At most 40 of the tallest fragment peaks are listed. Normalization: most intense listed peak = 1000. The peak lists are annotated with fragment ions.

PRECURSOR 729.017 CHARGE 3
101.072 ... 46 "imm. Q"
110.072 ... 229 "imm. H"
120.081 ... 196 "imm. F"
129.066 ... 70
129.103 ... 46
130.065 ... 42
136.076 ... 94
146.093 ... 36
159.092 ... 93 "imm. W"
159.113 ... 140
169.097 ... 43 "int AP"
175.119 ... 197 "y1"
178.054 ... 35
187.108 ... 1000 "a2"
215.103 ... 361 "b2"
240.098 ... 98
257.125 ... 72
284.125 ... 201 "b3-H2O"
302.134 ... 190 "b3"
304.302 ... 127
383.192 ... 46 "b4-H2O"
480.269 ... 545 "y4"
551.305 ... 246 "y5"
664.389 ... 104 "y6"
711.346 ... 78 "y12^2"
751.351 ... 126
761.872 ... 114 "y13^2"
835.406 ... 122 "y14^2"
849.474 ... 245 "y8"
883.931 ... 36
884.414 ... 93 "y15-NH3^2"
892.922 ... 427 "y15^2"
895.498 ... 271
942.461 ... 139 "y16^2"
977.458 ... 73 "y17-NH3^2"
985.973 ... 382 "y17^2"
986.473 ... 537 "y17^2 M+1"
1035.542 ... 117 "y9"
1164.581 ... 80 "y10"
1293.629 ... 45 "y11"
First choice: DVSVDFTQEEWGQLAPAHR [99%]
PTMs: none | Formula: C96H141N27O32 | Share of listed intensity explained: 83% | Bonds covered: 14 of 18 | Neutral mass: 2184.029 Da

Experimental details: The specimen is from Homo sapiens. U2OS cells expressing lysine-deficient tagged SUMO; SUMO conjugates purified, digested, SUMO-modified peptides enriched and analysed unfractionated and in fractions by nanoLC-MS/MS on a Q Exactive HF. Sample conditions: strain: U2OS; material: cells; method: Q Exactive HF. The protease here was trypsin. The fragmentation method was HCD.